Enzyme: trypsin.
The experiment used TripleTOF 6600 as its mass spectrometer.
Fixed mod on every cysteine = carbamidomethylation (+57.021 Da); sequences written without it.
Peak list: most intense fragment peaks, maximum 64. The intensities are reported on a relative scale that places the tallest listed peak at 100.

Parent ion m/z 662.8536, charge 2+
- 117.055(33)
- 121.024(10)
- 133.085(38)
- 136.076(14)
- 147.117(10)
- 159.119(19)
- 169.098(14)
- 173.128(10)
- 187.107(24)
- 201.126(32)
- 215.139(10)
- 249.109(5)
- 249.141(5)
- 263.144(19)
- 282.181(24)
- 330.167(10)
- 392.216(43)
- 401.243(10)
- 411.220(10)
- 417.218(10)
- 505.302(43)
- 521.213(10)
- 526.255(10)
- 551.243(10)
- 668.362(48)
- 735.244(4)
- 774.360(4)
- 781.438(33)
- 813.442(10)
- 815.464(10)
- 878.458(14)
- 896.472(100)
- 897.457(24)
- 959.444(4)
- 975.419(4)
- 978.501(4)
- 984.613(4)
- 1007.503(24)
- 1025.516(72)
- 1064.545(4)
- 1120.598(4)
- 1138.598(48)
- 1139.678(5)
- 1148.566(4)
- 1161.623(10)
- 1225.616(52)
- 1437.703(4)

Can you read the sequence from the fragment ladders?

The precursor's neutral mass is 1323.693 Da, given m/z 662.8536 and charge 2+.

With water plus a proton (19.018) as the starting point, the y ladder from the C-terminus reads:
y(n) 392.216: +373.198 = an unresolved gap
y(n) 505.302: +113.086 = L/I
y(n) 668.362: +163.060 = Y
y(n) 781.438: +113.076 = L/I
y(n) 896.472: +115.034 = D
y(n) 1025.516: +129.044 = E
y(n) 1138.598: +113.082 = L/I
y(n) 1225.616: +87.018 = S
Remainder from the last y ion to MH+: 99.08 = V

From these steps alone: VSLEDLYL[gap 373.198]. L stands for leucine or isoleucine, which have the same mass.

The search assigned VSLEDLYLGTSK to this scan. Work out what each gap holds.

373.198: GTSK, 373.196 by calculation
Whole peptide: calculated 1323.692 Da, measured 1323.693.

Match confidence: 99%
Peak identities: 392.216 = y4, 505.302 = y5, 668.362 = y6, 781.438 = y7, 896.472 = y8, 1025.516 = y9, 1138.598 = y10, 1225.616 = y11, 187.107 = b2, 878.458 = y8-H2O, 1007.503 = y9-H2O, 1120.598 = y10-H2O, 169.098 = b2-H2O, 282.181 = b3-H2O, 411.220 = b4-H2O, 526.255 = b5-H2O, 330.167 = int(SLE), 136.076 = Y immonium